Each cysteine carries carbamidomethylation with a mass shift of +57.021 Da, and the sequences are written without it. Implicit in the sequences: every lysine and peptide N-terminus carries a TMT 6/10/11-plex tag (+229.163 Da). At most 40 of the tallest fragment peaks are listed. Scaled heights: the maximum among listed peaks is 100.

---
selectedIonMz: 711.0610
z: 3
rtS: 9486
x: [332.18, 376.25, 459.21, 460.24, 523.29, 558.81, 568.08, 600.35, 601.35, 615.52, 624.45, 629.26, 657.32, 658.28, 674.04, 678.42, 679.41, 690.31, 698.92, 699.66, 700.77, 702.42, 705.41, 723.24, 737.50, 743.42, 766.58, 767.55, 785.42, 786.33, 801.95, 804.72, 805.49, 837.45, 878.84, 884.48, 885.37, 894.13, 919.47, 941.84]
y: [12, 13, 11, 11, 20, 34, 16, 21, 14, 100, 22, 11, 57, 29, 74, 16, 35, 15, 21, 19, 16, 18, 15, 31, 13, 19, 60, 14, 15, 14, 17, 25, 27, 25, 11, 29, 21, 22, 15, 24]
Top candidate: GYQEVIQSIVQGPGTLGR
Reliability: probable, 90%
Mods: only the fixed ones
Calculated monoisotopic mass: 2130.1636 Da
Precursor error: -1.1 ppm
Explained intensity: 48%
Bond coverage: 6 of 17
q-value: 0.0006
Species: Homo sapiens
Order not shown by the fragments: G1-I6, Q7-I9, P13-T15, L16-R18
Ions assigned: 600.35 is y6, 615.52 is b9-H2O++, 624.45 is b9++, 657.32 is y7, 658.28 is y7 iso1, 674.04 is b10++, 690.31 is b4-NH3, 705.41 is parent-H2O+++, 766.58 is b12++, 785.42 is y8, 884.48 is y9, 894.13 is b15++, 919.47 is b6

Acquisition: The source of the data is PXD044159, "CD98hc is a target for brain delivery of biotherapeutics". Sample species: Homo sapiens. enzyme=trypsin. Peptides were fragmented with CID and the spectra were recorded on Orbitrap Fusion. Fragment masses are of low resolution, good to about 0.5 m/z.